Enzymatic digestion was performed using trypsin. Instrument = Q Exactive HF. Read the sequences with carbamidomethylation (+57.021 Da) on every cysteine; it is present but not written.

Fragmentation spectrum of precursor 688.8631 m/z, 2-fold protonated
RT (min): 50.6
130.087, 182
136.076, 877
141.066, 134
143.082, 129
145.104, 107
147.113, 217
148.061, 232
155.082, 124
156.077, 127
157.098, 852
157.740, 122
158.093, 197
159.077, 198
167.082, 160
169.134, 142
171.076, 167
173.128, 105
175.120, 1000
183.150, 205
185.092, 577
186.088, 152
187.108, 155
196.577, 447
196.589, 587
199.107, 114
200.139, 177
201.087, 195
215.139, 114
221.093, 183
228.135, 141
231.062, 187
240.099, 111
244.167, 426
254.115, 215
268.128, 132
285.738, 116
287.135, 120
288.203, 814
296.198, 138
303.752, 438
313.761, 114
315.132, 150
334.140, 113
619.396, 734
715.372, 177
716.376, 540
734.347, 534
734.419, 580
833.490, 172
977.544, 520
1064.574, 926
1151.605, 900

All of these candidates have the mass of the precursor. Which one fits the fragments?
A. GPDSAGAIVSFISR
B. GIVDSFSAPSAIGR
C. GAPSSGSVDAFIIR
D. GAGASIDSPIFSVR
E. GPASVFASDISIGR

Pick C, GAPSSGSVDAFIIR. Matching the b and y ions to the spectrum gives 2 for A, 1 for B, 8 for C, 2 for D and 4 for E.

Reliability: 99%
Marked peaks: y1-NH3 158.093; y1 175.120; y2 288.203; internal DAF 334.140; y5 619.396; y6 734.419; y7 833.490; y9 977.544; y10 1064.574; y11 1151.605